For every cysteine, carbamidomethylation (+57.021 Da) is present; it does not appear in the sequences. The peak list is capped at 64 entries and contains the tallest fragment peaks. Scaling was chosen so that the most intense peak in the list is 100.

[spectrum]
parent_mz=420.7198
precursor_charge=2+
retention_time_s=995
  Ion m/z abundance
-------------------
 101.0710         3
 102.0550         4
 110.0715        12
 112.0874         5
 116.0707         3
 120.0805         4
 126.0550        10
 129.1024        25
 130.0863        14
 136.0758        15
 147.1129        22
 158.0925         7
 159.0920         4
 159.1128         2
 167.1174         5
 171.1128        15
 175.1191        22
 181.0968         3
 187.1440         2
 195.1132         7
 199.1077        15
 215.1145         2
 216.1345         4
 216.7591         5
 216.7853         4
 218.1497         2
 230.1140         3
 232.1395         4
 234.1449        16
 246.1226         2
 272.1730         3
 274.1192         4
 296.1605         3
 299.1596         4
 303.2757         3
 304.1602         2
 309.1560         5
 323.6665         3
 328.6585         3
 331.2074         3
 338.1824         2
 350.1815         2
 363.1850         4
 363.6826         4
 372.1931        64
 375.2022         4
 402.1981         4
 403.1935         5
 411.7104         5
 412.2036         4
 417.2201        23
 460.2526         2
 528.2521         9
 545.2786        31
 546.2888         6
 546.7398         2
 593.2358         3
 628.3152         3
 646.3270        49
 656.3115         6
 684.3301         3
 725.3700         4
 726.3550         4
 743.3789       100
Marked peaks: {"175.1191": "y1 +R", "232.1395": "y2 +G", "417.2201": "y4 +QG", "545.2786": "y5 +Q", "199.1077": "b2 +TP", "296.1605": "b3 +P", "158.0925": "y1-NH3", "215.1145": "y2-NH3", "528.2521": "y5-NH3", "181.0968": "b2-H2O", "171.1128": "a2", "411.7104": "precursor-H2O²⁺", "412.2036": "precursor-NH3²⁺", "101.0710": "imm(Q)", "112.0874": "imm(R-NH3)"}
Possible identities: {"TPPQQGGR": "65%", "PTPQQGGR": "30%"}
The peaks leave doubt about the order of one residue pair.

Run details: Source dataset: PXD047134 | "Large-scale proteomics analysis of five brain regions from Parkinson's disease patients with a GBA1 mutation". The sample was prepared from Homo sapiens. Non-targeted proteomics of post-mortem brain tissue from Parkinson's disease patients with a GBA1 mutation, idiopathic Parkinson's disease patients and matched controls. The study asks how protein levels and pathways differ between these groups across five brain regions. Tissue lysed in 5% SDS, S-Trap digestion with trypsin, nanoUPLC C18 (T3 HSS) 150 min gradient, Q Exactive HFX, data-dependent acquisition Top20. The sample: material: brain tissue; clinical group: idiopathic Parkinson's disease. The peptides come from proteins digested with trypsin. Spectra were acquired by HCD fragmentation.